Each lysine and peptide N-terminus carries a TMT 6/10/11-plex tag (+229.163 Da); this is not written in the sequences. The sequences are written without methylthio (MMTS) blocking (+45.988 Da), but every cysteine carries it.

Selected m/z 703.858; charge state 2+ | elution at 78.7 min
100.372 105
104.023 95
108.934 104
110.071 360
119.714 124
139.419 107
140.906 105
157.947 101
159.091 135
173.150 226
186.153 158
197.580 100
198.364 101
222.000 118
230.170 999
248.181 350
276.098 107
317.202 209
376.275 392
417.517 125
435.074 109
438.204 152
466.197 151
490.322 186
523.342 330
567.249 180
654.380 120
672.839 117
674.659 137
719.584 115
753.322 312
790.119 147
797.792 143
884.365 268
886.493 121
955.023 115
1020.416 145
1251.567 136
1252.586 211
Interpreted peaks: 376.275 = y1, 523.342 = y2, 654.380 = y3, 317.202 = b1, 466.197 = b2, 567.249 = b3, 753.322 = b4, 884.365 = b5, 438.204 = a2, 159.091 = Imm-W, 230.170 = cleaved tag
Leading candidate: SCTWMFK
Confidence: firm, 99%
PTMs: only the fixed ones; Chemical formula: C58[13C]8H101N11[15N]2O14S3; Calculated mass: 1405.6962 Da; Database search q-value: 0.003; Protein match: Xin actin binding repeat containing 1 (XIRP1, G1U037); Observed mass: 1405.701 Da; Residues the ladder does not order: none

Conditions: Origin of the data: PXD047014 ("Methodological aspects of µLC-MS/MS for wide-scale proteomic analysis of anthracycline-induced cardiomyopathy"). The sample is from Oryctolagus cuniculus. Recorded for this sample: strain: New Zealand White; material: left ventricular myocardium; tmt channels: daunorubicin-treated and saline control, 3 animals each. Protease: trypsin. The instrument was Q Exactive, and the fragmentation method was HCD.